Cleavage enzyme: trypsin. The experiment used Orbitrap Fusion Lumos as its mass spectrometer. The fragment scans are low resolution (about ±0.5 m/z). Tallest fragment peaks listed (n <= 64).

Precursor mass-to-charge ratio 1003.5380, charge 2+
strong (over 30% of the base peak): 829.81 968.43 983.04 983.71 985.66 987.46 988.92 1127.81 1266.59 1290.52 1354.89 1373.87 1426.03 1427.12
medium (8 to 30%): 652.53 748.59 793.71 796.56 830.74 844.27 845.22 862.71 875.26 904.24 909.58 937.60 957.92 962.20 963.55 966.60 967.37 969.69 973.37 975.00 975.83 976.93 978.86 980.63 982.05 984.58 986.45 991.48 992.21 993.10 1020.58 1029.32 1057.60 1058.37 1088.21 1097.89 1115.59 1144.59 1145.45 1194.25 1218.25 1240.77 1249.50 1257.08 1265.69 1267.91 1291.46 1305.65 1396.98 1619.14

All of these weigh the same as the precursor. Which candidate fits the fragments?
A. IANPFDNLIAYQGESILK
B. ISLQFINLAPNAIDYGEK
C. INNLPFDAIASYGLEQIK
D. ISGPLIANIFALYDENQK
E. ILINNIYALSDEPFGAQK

(D)
b and y ions that find a matching peak: 1 for A, 3 for B, 2 for C, 11 for D and 3 for E.

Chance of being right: 99%
Annotation: 1426.03 [y12], 1127.81 [y9], 1427.12 [y12 13C], 1373.87 [b13], 1354.89 [y11], 796.56 [y6], 909.58 [y7], 862.71 [b9-NH3], 748.59 [b8-H2O], 652.53 [b7], 875.26 [y15++], 980.63 [y8], 963.55 [y8-NH3], 1097.89 [b11], 1240.77 [y10]